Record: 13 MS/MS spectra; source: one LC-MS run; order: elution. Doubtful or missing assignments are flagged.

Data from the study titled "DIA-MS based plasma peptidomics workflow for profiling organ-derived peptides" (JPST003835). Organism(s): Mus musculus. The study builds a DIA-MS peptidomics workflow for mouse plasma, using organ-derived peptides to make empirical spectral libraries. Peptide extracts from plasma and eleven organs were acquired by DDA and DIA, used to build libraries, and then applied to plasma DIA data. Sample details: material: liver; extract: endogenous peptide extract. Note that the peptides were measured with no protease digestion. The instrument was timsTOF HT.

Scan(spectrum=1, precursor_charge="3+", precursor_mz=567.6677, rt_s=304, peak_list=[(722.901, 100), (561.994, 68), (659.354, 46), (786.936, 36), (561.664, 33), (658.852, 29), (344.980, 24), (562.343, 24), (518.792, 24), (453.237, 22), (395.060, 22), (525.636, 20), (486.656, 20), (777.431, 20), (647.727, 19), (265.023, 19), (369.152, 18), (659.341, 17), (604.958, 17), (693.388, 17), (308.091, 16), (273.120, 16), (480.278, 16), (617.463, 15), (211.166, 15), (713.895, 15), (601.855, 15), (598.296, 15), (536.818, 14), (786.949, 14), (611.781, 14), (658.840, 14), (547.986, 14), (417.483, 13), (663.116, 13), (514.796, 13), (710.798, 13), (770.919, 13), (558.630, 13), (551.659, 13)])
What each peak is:
480.278  y(8) 2+
536.818  y(9) 2+ +L
658.852  y(11) 2+ +DE
722.901  y(12) 2+ +K
786.949  y(13) 2+ +K
713.895  y(12)-H2O 2+
561.664  prec-H2O 3+
561.994  prec-NH3 3+
659.354  y(11) 2+ iso1
Top hit: KKKDELERVAKSNR
How sure: 0.90
Close rivals: none
Protein match: Small ribosomal subunit protein uS7 (Rps5, P97461)
Species: Mus musculus

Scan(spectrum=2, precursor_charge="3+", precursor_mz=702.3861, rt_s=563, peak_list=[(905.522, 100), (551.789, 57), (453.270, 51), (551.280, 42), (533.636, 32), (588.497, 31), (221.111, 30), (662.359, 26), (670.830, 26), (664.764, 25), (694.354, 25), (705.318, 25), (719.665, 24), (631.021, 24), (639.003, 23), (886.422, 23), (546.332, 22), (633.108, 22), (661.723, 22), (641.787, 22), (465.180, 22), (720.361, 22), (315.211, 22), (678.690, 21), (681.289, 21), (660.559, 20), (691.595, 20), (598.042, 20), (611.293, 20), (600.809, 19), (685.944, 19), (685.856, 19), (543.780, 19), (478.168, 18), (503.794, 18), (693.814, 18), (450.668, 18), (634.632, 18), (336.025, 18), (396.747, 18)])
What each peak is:
905.522  y(7)
453.270  y(7) 2+
886.422  b(8)
551.280  b(10) 2+ +KS
600.809  b(11) 2+ +V
221.111  b(4)-NH3 2+
Top hit: TEARPTTEKSVPYQRTLK
How sure: 0.60
Close rivals: none

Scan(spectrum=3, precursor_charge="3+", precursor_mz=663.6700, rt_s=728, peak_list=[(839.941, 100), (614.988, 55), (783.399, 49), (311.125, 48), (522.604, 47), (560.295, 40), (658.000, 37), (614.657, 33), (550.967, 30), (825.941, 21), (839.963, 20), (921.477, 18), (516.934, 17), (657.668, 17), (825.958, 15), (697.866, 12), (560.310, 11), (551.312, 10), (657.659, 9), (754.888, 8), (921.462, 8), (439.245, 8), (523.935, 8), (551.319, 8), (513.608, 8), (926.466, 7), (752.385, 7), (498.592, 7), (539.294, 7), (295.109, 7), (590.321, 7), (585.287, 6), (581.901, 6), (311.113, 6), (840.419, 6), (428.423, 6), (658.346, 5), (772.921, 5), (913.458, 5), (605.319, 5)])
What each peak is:
311.125  y(2) +YE
926.466  y(17) 2+
590.321  b(10) 2+
697.866  b(13) 2+ +GGT
754.888  b(14) 2+ +N
783.399  b(15) 2+ +G
839.941  b(16) 2+ +I
921.477  b(17) 2+ +Y
657.668  prec-H2O 3+
658.000  prec-H2O 3+ iso1
Top hit: HSKTRAFITHGGTNGIYE
How sure: 0.90
Close rivals: none
Protein match: UDP-glucuronosyltransferase (Ugt2b34, Q8K154)
Species: Mus musculus

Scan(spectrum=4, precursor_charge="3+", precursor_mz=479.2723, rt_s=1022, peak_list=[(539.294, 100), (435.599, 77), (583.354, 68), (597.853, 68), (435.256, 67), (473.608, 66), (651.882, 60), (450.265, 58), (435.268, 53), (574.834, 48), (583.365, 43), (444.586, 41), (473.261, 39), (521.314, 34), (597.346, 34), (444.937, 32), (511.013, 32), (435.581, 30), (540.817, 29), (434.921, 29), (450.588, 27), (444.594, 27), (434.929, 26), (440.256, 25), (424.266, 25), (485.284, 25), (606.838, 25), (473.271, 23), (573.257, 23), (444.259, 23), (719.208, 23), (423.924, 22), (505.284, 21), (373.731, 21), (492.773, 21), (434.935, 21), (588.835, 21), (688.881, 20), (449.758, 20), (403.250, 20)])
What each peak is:
424.266  b(4)
539.294  b(5) +D
505.284  b(8) 2+ +KWR
597.346  b(10) 2+ +AL
440.256  y(7)-H2O 2+
588.835  b(10)-NH3 2+
473.261  prec-H2O 3+
Top hit: RGPLDKWRALHS
How sure: 0.90
Close rivals: none

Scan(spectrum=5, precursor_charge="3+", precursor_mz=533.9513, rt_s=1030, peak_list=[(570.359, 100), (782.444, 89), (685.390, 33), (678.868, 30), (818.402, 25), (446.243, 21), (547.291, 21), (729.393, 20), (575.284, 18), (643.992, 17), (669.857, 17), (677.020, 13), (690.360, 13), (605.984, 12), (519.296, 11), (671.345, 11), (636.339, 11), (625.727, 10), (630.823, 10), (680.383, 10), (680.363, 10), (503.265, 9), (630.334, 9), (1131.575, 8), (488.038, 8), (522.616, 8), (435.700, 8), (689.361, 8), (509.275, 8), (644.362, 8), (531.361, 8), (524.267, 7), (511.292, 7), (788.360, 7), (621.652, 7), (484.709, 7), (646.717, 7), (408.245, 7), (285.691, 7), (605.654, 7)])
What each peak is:
570.359  y(5)
685.390  y(6) +D
782.444  y(7) +P
1131.575  y(10) +GYE
630.334  y(11) 2+ +K
678.868  y(12) 2+ +P
729.393  y(13) 2+ +T
689.361  b(7)
818.402  b(8) +E
669.857  y(12)-H2O 2+
509.275  b(6)-NH3
671.345  b(7)-H2O
446.243  internal PKGY
575.284  internal PKGYE
636.339  internal PDPNIV
Top hit: AATPKGYEPDPNIVK
How sure: 0.99
Close rivals: none
Protein match: Ornithine transcarbamylase, mitochondrial (Otc, P11725)
Species: Mus musculus

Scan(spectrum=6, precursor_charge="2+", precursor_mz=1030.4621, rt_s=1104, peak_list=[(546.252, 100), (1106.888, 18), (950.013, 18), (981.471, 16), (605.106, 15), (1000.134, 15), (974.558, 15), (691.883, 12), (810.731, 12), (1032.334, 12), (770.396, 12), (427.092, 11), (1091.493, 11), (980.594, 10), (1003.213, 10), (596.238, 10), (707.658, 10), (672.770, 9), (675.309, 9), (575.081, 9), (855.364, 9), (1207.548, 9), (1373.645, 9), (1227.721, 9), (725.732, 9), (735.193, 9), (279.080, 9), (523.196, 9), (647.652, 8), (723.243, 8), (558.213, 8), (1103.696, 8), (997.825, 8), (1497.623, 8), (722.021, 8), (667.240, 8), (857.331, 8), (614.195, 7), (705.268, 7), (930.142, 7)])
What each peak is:
546.252  y(6)
558.213  b(5)-H2O
1497.623  b(14)-NH3
Top hit: EM[+15.9949]PTTPPAESSIEQPGSQSA
How sure: 0.60
Close rivals: none

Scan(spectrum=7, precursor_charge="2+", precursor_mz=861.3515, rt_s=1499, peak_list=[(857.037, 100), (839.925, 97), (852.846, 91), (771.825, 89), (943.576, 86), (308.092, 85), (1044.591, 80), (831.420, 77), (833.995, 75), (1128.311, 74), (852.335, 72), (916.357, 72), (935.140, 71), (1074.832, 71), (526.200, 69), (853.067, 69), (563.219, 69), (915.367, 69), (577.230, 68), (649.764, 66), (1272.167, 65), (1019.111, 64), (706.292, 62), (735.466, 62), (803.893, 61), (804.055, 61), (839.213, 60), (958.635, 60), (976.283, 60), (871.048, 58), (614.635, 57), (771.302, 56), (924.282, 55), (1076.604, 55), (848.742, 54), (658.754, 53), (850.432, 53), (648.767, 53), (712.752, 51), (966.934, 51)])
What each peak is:
563.219  y(4)
526.200  b(4)
915.367  b(7) +PEY
648.767  b(10) 2+ +PFH
706.292  b(11) 2+ +D
852.335  prec-H2O 2+
852.846  prec-NH3 2+
Top hit: WSDHPEYPFHDEY
How sure: 0.90
Close rivals: none
Protein match: Aldo-keto reductase family 1 member D1 (Akr1d1, Q8VCX1)
Species: Mus musculus

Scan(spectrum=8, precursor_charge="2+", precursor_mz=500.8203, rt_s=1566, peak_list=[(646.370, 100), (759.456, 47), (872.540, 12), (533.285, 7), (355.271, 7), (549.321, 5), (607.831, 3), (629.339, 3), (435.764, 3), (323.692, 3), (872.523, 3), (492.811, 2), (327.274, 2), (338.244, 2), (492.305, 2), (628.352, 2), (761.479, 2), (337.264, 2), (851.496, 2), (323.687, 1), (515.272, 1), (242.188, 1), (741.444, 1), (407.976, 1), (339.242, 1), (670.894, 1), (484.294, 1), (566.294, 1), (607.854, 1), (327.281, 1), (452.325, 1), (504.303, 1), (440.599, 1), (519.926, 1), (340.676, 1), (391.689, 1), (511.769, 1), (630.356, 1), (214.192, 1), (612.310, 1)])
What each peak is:
549.321  y(4)
646.370  y(5) +P
323.687  y(5) 2+
759.456  y(6) +I
872.540  y(7) +I
242.188  b(2) +KI
355.271  b(3) +I
452.325  b(4) +P
629.339  y(5)-NH3
337.264  b(3)-H2O
338.244  b(3)-NH3
214.192  a(2)
327.274  a(3)
492.305  prec-NH3 2+
515.272  internal PFNR
Top hit: KIIPFNRL
How sure: 0.99
Close rivals: none
Protein match: Fibrinogen gamma chain (Fgg, Q8VCM7)
Species: Mus musculus

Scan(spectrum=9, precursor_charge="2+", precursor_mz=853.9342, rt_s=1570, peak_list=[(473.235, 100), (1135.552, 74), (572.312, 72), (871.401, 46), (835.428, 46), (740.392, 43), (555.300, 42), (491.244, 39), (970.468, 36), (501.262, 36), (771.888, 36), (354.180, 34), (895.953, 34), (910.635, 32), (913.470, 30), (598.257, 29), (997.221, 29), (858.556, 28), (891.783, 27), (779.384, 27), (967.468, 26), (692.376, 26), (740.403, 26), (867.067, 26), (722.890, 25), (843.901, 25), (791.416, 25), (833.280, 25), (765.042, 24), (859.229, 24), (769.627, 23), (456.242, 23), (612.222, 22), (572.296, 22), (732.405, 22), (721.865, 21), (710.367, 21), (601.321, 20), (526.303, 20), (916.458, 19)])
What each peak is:
491.244  y(4)
967.468  y(8)
1135.552  y(10) +PA
473.235  b(6)
572.312  b(7) +V
740.392  b(9) +PA
721.865  b(15) 2+
Top hit: AAATSAVPAPNHQPEVF
How sure: 0.90
Close rivals: none
Protein match: Aldehyde dehydrogenase, mitochondrial (Aldh2, P47738)
Species: Mus musculus

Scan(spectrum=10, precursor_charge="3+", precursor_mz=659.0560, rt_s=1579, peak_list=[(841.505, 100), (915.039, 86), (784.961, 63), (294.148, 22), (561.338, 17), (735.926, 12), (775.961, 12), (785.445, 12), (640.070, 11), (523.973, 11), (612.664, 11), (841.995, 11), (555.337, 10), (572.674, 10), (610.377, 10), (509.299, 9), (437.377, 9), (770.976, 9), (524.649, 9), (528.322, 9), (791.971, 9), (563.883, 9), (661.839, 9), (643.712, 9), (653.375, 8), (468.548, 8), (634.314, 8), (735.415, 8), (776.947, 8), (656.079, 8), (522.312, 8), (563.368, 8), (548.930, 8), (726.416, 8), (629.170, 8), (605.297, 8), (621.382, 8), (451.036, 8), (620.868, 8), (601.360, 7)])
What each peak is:
294.148  y(2) +FQ
735.415  y(6)
563.368  b(10) 2+
620.868  b(11) 2+ +D
784.961  b(14) 2+ +QTV
841.505  b(15) 2+ +L
915.039  b(16) 2+ +F
726.416  b(13)-H2O 2+
775.961  b(14)-H2O 2+
653.375  prec-NH3 3+
Top hit: ALRITKNKLSDQTVLFQ
How sure: 0.90
Close rivals: none
Protein match: NADP-dependent malic enzyme (Me1, P06801)
Species: Mus musculus

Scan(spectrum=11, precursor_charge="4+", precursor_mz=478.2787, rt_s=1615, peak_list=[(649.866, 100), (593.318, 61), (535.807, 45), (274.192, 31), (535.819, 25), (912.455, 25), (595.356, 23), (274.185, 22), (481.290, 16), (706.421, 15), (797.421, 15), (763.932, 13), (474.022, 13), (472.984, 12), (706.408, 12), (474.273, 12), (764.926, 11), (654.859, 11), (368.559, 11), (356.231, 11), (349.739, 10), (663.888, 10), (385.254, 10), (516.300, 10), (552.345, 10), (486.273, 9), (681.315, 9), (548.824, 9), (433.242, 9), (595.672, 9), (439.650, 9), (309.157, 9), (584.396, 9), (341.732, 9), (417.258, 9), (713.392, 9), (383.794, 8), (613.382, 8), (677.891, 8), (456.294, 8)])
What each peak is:
274.185  y(2) +VR
486.273  y(8) 2+
535.807  y(9) 2+ +V
593.318  y(10) 2+ +D
649.866  y(11) 2+ +L
706.408  y(12) 2+ +I
385.254  b(4)
481.290  b(5)-H2O
595.356  b(6)-NH3
474.022  prec-NH3 4+
356.231  internal KNI
474.273  prec-NH3 4+ iso1
Top hit: KGAKNILDVARQLNDVR
How sure: 0.90
Close rivals: none
Protein match: Porphobilinogen deaminase (Hmbs, P22907)
Species: Mus musculus

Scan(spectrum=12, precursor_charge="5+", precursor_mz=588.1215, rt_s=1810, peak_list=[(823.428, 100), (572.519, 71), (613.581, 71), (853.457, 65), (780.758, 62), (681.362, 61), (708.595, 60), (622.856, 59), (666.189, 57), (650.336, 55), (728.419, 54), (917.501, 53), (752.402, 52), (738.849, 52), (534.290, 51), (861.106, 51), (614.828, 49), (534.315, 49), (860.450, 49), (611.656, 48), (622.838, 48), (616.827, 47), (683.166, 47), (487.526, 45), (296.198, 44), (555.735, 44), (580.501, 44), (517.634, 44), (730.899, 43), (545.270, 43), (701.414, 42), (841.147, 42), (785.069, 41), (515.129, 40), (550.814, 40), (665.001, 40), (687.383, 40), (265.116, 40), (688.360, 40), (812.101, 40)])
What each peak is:
622.856  y(10) 2+
687.383  y(11) 2+ +E
730.899  y(12) 2+ +S
823.428  y(20) 3+
616.827  b(10) 2+
Top hit: LNLQEYQSKKLMSEHGVRVQRFFV
How sure: 0.60
Close rivals: none

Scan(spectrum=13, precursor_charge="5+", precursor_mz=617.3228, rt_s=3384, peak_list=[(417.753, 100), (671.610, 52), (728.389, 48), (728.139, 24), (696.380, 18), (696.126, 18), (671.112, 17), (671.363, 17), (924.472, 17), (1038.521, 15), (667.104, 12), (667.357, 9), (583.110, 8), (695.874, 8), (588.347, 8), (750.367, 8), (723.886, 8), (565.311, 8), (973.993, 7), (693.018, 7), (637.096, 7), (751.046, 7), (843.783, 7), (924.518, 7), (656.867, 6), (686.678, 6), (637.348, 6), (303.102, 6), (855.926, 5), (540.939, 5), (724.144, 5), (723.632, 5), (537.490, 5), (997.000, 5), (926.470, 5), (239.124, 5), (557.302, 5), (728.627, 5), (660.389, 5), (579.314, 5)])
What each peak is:
565.311  y(4)
417.753  y(6) 2+ +IR
588.347  y(9) 2+ +LID
303.102  b(2) +[+42.0106]-ME
750.367  b(17) 3+
Top hit: [+42.0106]-MEVHELFRYFRMPELIDIRQYVR
How sure: 0.60
Close rivals: none